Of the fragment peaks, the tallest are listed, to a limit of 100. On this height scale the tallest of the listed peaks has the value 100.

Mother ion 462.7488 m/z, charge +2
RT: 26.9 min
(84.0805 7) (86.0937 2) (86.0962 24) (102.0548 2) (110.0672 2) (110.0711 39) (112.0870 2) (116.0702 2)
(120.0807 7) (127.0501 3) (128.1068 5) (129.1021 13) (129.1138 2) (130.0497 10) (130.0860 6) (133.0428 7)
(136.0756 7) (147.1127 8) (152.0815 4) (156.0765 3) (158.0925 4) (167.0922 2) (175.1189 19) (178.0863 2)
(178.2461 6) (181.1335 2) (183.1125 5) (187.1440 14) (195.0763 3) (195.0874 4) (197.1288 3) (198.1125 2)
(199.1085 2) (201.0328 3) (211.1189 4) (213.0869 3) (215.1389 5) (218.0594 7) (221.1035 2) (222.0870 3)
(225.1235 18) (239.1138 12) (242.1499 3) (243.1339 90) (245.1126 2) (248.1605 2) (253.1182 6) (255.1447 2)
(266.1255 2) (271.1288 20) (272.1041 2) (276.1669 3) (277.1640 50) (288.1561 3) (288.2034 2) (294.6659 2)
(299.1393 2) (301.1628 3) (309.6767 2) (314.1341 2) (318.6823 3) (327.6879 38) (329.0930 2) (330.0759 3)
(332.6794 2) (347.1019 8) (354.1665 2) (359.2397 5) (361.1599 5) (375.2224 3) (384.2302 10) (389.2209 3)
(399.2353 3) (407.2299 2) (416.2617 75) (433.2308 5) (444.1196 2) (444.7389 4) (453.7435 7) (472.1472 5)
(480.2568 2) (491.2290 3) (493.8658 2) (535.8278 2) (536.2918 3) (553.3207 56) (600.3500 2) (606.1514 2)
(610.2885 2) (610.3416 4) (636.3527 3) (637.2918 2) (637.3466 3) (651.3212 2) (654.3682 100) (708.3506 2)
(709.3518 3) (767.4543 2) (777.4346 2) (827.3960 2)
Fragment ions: 175.12 = y1 +R; 288.20 = y2 +I; 359.24 = y3 +A; 416.26 = y4 +G; 553.32 = y5 +H; 277.16 = y5²⁺; 654.37 = y6 +T; 327.69 = y6²⁺; 767.45 = y7 +I; 384.23 = y7²⁺; 271.13 = b2 +[+42.0106]-DI; 637.29 = b6; 158.09 = y1-NH3; 399.24 = y4-NH3; 536.29 = y5-NH3; 636.35 = y6-H2O; 637.35 = y6-NH3; 318.68 = y6-H2O²⁺; 375.22 = y7-H2O²⁺; 253.12 = b2-H2O; 354.17 = b3-H2O; 491.23 = b4-H2O; 130.05 = a1; 243.13 = a2; 453.74 = precursor-H2O²⁺; 167.09 = HG-CO internal; 187.14 = IT-CO internal; 195.09 = HG internal; 197.13 = IT-H2O internal; 211.12 = TH-CO internal; 215.14 = IT internal; 221.10 = TH-H2O internal; 239.11 = TH internal; 242.15 = GAI internal; 266.13 = HGA internal; 86.10 = imm L/I; 110.07 = imm H; 112.09 = imm R-NH3; 129.11 = imm R
First choice: [+42.0106]-DITHGAIR (confidence 0.80)
Neutral mass: 923.483 Da

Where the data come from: Species of origin: Prevotella intermedia ATCC 25611 = DSM 20706. Sample conditions: strain: ATCC 25611. The digestion used trypsin. Spectrometer: Orbitrap Fusion Lumos.